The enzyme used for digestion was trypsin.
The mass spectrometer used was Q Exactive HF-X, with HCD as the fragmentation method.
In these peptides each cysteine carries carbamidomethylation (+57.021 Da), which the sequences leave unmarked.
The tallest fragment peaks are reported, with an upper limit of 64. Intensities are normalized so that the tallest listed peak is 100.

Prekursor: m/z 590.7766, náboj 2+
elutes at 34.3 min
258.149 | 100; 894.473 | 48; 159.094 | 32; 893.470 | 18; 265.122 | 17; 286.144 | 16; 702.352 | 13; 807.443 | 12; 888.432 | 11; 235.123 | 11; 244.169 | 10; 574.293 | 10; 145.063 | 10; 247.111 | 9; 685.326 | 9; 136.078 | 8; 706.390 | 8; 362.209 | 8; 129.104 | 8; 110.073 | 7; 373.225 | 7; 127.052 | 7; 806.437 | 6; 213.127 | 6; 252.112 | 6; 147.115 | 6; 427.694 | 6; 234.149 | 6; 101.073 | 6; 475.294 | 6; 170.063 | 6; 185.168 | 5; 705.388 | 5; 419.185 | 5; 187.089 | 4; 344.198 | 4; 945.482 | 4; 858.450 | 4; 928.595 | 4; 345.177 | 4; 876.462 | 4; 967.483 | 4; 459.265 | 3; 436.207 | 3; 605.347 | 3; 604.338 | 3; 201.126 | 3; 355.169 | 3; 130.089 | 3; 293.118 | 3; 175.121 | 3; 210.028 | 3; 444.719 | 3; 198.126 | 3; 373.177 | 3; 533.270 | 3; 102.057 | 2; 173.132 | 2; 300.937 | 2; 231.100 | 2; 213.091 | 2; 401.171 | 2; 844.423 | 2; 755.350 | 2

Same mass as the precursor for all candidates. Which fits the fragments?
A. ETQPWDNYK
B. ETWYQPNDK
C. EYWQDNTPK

C. A count of matched b and y ions gives 2 for A, 2 for B and 8 for C.

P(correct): 0.99
Peak identities:
101.073	Imm-Q
102.057	a1
129.104	y1-H2O
130.089	y1-NH3
136.078	Imm-Y
147.115	y1
159.094	Imm-W
244.169	y2
265.122	a2
293.118	b2
436.207	y7-NH3 2+
444.719	y7 2+
459.265	y4
574.293	y5
685.326	y6-NH3
702.352	y6
888.432	y7